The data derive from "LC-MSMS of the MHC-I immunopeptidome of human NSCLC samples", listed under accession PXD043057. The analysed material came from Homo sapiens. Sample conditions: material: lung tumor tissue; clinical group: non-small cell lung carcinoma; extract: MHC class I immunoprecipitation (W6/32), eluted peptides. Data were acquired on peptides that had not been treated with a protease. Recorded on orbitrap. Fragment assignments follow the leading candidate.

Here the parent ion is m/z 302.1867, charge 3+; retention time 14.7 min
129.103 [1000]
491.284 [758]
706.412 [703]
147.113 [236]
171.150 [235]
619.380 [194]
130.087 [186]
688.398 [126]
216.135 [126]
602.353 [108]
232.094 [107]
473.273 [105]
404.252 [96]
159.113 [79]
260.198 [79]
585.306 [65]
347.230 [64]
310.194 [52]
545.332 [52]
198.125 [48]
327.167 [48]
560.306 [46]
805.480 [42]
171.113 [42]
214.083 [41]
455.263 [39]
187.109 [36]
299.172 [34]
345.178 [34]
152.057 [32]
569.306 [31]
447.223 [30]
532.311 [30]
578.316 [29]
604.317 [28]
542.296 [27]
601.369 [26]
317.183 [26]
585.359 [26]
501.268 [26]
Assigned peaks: 129.103 = y1-H2O, 130.087 = y1-NH3, 147.113 = y1, 159.113 = internal-VS-CO, 171.150 = a2, 187.109 = internal-VS, 198.125 = internal-SK-H2O, 214.083 = internal-SGS-H2O, 216.135 = internal-SK, 232.094 = internal-SGS, 260.198 = y2, 310.194 = y6^2, 345.178 = internal-SGSL, 347.230 = y3, 404.252 = y4, 473.273 = y5-H2O, 491.284 = y5, 601.369 = y6-H2O, 602.353 = y6-NH3, 619.380 = y6, 688.398 = y7-H2O, 706.412 = y7, 805.480 = y8
Proposed peptide: VVSKSGSLK (99%)
Elemental formula: C39H73N11O13; Calculated mass: 903.5389 Da; Bonds covered: 8 of 8; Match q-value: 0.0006; Species: Homo sapiens; Precursor neutral mass: 903.538 Da